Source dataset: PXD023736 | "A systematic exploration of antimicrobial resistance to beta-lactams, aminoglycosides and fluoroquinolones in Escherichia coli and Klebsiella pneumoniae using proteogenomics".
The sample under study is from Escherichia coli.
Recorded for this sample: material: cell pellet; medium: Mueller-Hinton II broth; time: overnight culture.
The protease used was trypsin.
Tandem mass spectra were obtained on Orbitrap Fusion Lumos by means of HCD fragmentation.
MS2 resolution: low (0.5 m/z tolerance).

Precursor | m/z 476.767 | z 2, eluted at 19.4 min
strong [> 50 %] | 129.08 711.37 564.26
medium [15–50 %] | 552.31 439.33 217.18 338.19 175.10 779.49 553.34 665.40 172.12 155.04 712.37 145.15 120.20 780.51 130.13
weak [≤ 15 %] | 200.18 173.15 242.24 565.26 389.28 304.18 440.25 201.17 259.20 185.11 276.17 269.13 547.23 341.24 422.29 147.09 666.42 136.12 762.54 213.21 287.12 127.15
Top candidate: ATNLLYTR as its M+1 isotope
ID confidence: strong, 90%
Competing matches: LKFPEYR (very weak, 10%)
More than one sequence is compatible with the scan.
Modifications: none
Molecular formula: C42H70N12O13
Calculated monoisotopic mass: 950.5185 Da
Bonds covered: 6 of 7
Stretches of unproven order: A1-T2
Marked peaks for the leading candidate:
552.31	y(4)
439.33	y(3)
175.10	y(1)
779.49	y(6)
553.34	y(4) isotope
665.40	y(5)
155.04	b(2)-H2O
145.15	a(2)
780.51	y(6) isotope
173.15	b(2)
440.25	y(3) isotope
259.20	a(3) or y(2)-NH3
276.17	y(2)
269.13	b(3)-H2O
666.42	y(5) isotope
136.12	immonium Y
287.12	b(3)